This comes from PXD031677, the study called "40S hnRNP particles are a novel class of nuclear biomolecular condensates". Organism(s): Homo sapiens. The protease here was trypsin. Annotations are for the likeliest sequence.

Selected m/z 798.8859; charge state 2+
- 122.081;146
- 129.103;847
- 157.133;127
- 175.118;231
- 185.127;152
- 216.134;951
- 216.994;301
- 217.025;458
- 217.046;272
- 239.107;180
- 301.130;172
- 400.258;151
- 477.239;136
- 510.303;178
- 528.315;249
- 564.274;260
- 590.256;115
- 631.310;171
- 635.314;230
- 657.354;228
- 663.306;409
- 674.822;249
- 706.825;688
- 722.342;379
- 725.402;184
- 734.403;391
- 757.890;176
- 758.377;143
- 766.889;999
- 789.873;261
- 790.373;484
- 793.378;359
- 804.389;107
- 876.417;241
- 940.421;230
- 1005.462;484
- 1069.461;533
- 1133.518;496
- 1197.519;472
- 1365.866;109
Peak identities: y1+ +R at 175.118, y4+ +SSQ at 477.239, y5+ +S at 564.274, y6+ +A at 635.314, y7+ +S at 722.342, y8+ +A at 793.378, y9+ +M[Oxidation] at 940.421, y10+ +E at 1069.461, y11+ +Q at 1197.519, y12++ +K at 663.306, y13++ +S at 706.825, b2+ +AL at 185.127, b4+ +SK at 400.258, b5+ +Q at 528.315, b6+ +E at 657.354, b7+ +M[Oxidation] at 804.389, y9-CH4SO+ at 876.417, y10-CH4SO+ at 1005.462, y11-CH4SO+ at 1133.518, y11-H2O++ at 590.256, y12-CH4SO++ at 631.310, y13-CH4SO++ at 674.822, b5-H2O+ at 510.303, a2+ at 157.133, precursor-CH4SO++ at 766.889, precursor-H2O++ at 789.873, precursor-NH3++ at 790.373, SK internal at 216.134
Best hit: ALSKQEM[Oxidation]ASASSSQR
Estimated confidence: 99%
Close rivals: none found
Modified residues: oxidation on M7; Theoretical neutral mass: 1595.7573 Da; Share of listed intensity explained: 74%; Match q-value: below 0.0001